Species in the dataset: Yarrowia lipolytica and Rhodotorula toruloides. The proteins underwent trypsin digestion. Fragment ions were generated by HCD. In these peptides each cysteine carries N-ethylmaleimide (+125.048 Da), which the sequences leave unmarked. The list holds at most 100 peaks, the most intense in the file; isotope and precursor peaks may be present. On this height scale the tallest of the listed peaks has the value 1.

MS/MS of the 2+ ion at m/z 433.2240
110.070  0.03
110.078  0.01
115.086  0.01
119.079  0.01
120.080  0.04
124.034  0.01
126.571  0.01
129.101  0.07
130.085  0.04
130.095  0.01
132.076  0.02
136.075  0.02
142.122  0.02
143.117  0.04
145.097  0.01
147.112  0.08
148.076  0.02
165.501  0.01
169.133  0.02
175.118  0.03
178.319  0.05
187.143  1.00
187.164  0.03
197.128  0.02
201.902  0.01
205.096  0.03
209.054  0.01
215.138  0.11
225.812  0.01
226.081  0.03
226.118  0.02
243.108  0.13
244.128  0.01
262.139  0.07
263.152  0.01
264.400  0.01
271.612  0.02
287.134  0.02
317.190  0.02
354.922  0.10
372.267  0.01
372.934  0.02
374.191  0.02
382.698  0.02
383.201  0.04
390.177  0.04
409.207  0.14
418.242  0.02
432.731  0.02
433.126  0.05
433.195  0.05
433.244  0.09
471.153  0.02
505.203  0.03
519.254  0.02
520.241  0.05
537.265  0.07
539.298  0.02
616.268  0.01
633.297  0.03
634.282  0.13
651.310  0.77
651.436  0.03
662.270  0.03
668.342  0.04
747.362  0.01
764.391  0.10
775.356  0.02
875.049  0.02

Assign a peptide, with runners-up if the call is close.
TLNQFDK
Confidence: 0.99
Other possibilities: none

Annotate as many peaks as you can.
F immonium (120.080), y(1)-H2O (129.101), y(1)-NH3 (130.085), y(1) (147.112), a(2) (187.143), b(2)-H2O (197.128), b(2) (215.138), internal NQ (243.108), y(2)-H2O (244.128), y(2) (262.139), y(6)++ (382.698), internal NQF (390.177), y(3) (409.207), internal NQFD (505.203), y(4)-H2O (519.254), y(4)-NH3 (520.241), y(4) (537.265), y(5)-H2O (633.297), y(5)-NH3 (634.282), y(5) (651.310), y(6)-NH3 (747.362), y(6) (764.391)

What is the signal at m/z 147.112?
m/z 147.112 is identified as y(1), representing the last residue (K), charge 1+.

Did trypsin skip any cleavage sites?
Zero.

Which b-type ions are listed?
b2.

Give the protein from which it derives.
Transcription initiation factor IIA subunit 2 (FGENESH: predicted gene_10.39, A0A061ADZ3, Rhodotorula toruloides), residues 50 to 56.